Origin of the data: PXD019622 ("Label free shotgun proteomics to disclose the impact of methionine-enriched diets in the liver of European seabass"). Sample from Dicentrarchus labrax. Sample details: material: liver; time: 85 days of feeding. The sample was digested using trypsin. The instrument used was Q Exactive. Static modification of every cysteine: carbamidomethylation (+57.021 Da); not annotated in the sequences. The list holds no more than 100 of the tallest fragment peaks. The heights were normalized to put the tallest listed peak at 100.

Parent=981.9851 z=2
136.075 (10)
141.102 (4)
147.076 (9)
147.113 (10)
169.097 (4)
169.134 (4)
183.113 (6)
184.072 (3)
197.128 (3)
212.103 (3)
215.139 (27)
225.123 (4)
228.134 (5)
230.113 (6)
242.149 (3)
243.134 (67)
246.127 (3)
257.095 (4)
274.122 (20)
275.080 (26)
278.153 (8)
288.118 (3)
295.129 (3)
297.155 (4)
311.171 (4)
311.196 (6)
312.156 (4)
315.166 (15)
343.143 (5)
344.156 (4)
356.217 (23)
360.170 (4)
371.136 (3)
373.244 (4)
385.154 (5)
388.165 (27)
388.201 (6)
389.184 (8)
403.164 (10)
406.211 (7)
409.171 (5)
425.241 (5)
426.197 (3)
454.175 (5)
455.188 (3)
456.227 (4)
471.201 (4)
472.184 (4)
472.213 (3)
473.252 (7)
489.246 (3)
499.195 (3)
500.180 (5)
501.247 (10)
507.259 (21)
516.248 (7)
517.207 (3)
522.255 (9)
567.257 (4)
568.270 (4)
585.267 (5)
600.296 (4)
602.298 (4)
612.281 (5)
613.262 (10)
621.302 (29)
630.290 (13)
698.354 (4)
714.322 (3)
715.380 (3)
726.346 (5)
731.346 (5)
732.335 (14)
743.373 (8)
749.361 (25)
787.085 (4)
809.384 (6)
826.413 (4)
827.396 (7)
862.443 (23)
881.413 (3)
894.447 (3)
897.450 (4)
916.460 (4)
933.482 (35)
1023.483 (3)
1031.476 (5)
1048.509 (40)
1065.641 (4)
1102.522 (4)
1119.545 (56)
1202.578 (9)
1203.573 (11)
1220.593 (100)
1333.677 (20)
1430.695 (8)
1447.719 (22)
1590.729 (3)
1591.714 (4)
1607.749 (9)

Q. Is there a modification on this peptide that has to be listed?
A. No.

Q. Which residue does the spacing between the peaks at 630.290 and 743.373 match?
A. The separation is 113.083, consistent with leucine or isoleucine (L/I) at residue mass 113.084.

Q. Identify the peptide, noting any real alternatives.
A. {"LELCNLTADALQNTQMK": "high"}

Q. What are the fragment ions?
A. [(147.11, "y1"), (212.10, "int TQ-H2O"), (215.14, "a2"), (225.12, "b2-H2O"), (228.13, "int NL"), (230.11, "int TQ"), (242.15, "int LQ"), (243.13, "b2"), (246.13, "int LC-CO"), (274.12, "int LC"), (275.08, "int CN"), (278.15, "y2"), (288.12, "int TAD"), (344.16, "int QNT"), (356.22, "b3"), (385.15, "int ELC-H2O"), (388.17, "int LCN"), (388.20, "y3-H2O"), (389.18, "y3-NH3"), (403.16, "int ELC"), (406.21, "y3"), (472.21, "int QNTQ"), (489.25, "y4-H2O"), (501.25, "int LCNL"), (507.26, "y4"), (516.25, "b4"), (517.21, "int ELCN"), (602.30, "a5"), (612.28, "b5-H2O"), (613.26, "b5-NH3"), (621.30, "y5"), (630.29, "b5"), (715.38, "a6"), (726.35, "b6-NH3"), (731.35, "y6-H2O"), (732.34, "y6-NH3"), (743.37, "b6"), (749.36, "y6"), (826.41, "b7-H2O"), (827.40, "b7-NH3"), (862.44, "y7"), (897.45, "b8-H2O"), (916.46, "y8-NH3"), (933.48, "y8"), (1031.48, "y9-NH3"), (1048.51, "y9"), (1102.52, "y10-NH3"), (1119.55, "y10"), (1202.58, "y11-H2O"), (1203.57, "y11-NH3"), (1220.59, "y11"), (1333.68, "y12"), (1430.70, "y13-NH3"), (1447.72, "y13"), (1590.73, "y14-NH3"), (1607.75, "y14")]

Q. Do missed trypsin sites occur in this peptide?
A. No missed sites.

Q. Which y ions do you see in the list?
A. y1, y2, y3, y4, y5, y6, y7, y8, y9, y10, y11, y12, y13 and y14.

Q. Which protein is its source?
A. Calpain-1 catalytic subunit (capn1, A0A8C4HFM4), residues 344 to 360.